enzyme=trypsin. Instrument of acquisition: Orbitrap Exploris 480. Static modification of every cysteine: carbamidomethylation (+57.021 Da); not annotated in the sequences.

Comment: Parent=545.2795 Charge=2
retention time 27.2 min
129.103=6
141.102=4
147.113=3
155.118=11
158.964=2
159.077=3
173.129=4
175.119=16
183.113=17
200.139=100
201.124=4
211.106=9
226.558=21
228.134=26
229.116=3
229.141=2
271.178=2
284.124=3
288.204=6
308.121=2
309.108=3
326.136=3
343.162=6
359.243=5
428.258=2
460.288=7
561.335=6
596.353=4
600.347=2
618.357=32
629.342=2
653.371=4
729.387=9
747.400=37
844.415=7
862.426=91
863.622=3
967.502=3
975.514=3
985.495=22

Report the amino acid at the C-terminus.
Arginine (R)

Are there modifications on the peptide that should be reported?
No, none to report.

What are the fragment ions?
  175.119 y1
  288.204 y2
  359.243 y3
  460.288 y4
  561.335 y5
  618.357 y6
  747.400 y7
  862.426 y8
  975.514 y9
  228.134 b2
  343.162 b3
  271.178 y2-NH3
  600.347 y6-H2O
  729.387 y7-H2O
  844.415 y8-H2O
  211.106 b2-NH3
  326.136 b3-NH3
  200.139 a2
  159.077 internal GT
  201.124 internal LD-CO
  229.116 internal LD

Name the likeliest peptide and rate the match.
NLDEGTTALR
Assignment confidence: 99%

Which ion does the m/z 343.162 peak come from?
The identity of the m/z 343.162 peak is b3: the first 3 residues (NLD), charge 1+.